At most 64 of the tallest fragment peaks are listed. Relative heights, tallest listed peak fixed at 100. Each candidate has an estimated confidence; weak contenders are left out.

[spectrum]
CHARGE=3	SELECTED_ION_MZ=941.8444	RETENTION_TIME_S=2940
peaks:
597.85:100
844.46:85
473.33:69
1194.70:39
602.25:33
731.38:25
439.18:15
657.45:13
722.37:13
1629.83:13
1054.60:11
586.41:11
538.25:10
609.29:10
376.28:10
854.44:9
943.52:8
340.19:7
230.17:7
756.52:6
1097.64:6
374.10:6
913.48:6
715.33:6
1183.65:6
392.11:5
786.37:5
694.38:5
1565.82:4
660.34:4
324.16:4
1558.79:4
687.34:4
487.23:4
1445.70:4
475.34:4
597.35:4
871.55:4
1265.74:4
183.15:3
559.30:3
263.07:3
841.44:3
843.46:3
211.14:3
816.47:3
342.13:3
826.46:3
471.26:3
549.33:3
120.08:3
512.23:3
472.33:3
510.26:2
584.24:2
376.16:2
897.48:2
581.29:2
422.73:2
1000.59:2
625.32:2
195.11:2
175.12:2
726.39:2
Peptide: [TMT6plex]-EAETALPIEM[Oxidation]DLAPPEDVALPK[TMT6plex] - 99%
Modified residues: a TMT 6/10/11-plex tag on the N-terminus, oxidation on M10 and a TMT 6/10/11-plex tag on K22 | Elemental formula: C120[13C]8H209N25[15N]2O41S | Calculated monoisotopic mass: 2822.5029 Da | Mass error: +3.0 ppm | Cleavages seen: 17 of 21 | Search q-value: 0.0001 | Protein match: Microtubule-associated protein 4 (Map4, Q5M7W5) | Location: 354-375 | Protein's organism: Rattus norvegicus | Neutral mass: 2822.511 Da | Residues the ladder does not order: E1-E3, P7-I8, M10-D11
Peak assignments: 376.28 is y1 +K[TMT6plex], 473.33 is y2 +P, 586.41 is y3 +L, 657.45 is y4 +A, 756.52 is y5 +V, 871.55 is y6 +D, 1000.59 is y7 +E, 1097.64 is y8 +P, 549.33 is y8++, 1194.70 is y9 +P, 597.85 is y9++, 1265.74 is y10 +A, 559.30 is b3 +[TMT6plex]-EAE, 660.34 is b4 +T, 731.38 is b5 +A, 844.46 is b6 +L, 1054.60 is b8 +PI, 1183.65 is b9 +E, 1445.70 is b11 +M[Oxidation]D, 1558.79 is b12 +L, 1629.83 is b13 +A, 826.46 is b6-H2O, 1565.82 is b13-CH4SO, 816.47 is a6, 183.15 is internal LP-CO, 195.11 is internal PP, 211.14 is internal LP, 263.07 is internal M[Oxidation]D, 324.16 is internal PPE, 340.19 is internal PIE, 342.13 is internal PED, 374.10 is internal EM[Oxidation]D-H2O, 376.16 is internal M[Oxidation]DL, 392.11 is internal EM[Oxidation]D, 439.18 is internal PPED, 512.23 is internal PEDVA, 538.25 is internal PPEDV, 602.25 is internal PIEM[Oxidation]D, 609.29 is internal PPEDVA, 625.32 is internal PEDVAL, 715.33 is internal PIEM[Oxidation]DL, 230.17 is intact tag

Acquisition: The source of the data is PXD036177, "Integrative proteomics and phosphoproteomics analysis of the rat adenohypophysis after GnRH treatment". The origin of the sample is Rattus norvegicus. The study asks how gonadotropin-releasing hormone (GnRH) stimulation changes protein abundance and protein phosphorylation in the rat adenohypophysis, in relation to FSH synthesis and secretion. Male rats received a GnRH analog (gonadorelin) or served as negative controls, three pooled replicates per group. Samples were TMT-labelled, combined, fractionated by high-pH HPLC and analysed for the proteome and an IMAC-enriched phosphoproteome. Experimental condition: material: adenohypophysis; multiplexed conditions: negative control and GnRH (gonadorelin) treated. The peptides result from digestion with trypsin. Note that the data were acquired on Q Exactive HF with HCD fragmentation.